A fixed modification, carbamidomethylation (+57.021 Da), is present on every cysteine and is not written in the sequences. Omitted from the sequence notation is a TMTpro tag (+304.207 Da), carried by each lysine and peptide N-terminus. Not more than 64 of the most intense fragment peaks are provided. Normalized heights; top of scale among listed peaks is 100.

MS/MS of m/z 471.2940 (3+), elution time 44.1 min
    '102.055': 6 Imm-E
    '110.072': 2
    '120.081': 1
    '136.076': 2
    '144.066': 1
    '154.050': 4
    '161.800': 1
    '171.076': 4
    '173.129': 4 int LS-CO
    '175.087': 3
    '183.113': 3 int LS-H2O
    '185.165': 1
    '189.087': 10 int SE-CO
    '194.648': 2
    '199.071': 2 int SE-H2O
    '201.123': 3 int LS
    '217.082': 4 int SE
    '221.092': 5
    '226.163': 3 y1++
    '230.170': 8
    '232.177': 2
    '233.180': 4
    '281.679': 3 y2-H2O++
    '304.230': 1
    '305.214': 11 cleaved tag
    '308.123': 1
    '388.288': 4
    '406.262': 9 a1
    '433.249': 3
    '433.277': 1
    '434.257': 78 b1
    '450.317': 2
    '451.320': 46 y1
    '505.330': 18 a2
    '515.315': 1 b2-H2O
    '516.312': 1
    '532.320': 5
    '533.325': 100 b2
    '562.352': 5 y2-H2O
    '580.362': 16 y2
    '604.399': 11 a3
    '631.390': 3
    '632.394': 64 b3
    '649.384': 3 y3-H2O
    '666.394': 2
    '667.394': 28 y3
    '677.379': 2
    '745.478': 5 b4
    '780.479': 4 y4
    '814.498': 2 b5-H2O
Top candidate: EVVLSEK
Est. probability: 90%
Alternative assignments: n/a
Molecular formula: C51[13C]14H112N10[15N]4O19
Monoisotopic mass: 1410.8579 Da
Mass error: +1.6 ppm
Explained intensity: 87%
Cleavages seen: 6 of 6
Order not fixed by the main ion series: none

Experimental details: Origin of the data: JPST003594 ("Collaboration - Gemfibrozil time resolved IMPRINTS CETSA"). Sample organism: Homo sapiens. PC3 cells treated with gemfibrozil or DMSO, heat-challenged at several temperatures, soluble proteins digested, TMT16 labelled and pooled per temperature, fractionated offline, analysed on a Q Exactive. Sample conditions: strain: PC3; fraction: 8. The digestion used trypsin. MS/MS on Q Exactive, fragmentation by HCD.